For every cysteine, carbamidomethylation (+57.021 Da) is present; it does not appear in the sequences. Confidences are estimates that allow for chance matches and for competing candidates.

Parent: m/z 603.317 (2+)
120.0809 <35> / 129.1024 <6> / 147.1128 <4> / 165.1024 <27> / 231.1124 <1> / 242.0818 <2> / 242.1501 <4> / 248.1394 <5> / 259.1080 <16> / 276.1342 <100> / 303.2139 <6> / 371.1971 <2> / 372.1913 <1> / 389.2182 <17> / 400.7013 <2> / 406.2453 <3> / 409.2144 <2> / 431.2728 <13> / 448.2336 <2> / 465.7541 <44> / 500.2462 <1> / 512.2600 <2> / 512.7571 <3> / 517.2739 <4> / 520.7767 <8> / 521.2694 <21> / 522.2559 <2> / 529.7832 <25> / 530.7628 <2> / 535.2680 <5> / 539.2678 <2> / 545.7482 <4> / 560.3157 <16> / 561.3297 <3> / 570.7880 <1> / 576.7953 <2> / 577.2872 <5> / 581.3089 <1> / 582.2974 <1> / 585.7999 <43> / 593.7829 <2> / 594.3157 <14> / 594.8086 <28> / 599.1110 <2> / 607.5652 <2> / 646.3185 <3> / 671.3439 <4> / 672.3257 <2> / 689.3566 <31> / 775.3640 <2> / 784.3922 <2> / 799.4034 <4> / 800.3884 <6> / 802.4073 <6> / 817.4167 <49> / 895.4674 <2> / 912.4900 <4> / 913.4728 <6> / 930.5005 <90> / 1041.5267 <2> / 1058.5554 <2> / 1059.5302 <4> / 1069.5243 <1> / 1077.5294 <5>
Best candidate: FQLQEEQRK 0.99
PTMs: none | Chemical formula: C52H84N16O17 | Calculated monoisotopic mass: 1204.6200 Da | Matched intensity: 78% | Bond coverage: 8 of 8
Annotated peaks:
y1: 147.1128
y2: 303.2139
y3: 431.2728
y4: 560.3157
y5: 689.3566
y6: 817.4167
y6++: 409.2144
y7: 930.5005
y7++: 465.7541
y8: 1058.5554
y8++: 529.7832
b2: 276.1342
b3: 389.2182
b4: 517.2739
b5: 646.3185
b6: 775.3640
b8: 1059.5302
y1-H2O: 129.1024
y5-H2O: 671.3439
y5-NH3: 672.3257
y6-H2O: 799.4034
y6-NH3: 800.3884
y6-NH3++: 400.7013
y7-H2O: 912.4900
y7-NH3: 913.4728
y8-H2O++: 520.7767
b2-NH3: 259.1080
b3-NH3: 372.1913
b4-NH3: 500.2462
a2: 248.1394
p-H2O++: 594.3157
p-NH3++: 594.8086
QL internal: 242.1501
F immonium: 120.0809

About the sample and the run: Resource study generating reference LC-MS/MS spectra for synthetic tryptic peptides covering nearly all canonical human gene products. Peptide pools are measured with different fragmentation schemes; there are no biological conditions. Sample details: run type: standard. Fragmented by HCD. Material: synthetic peptides.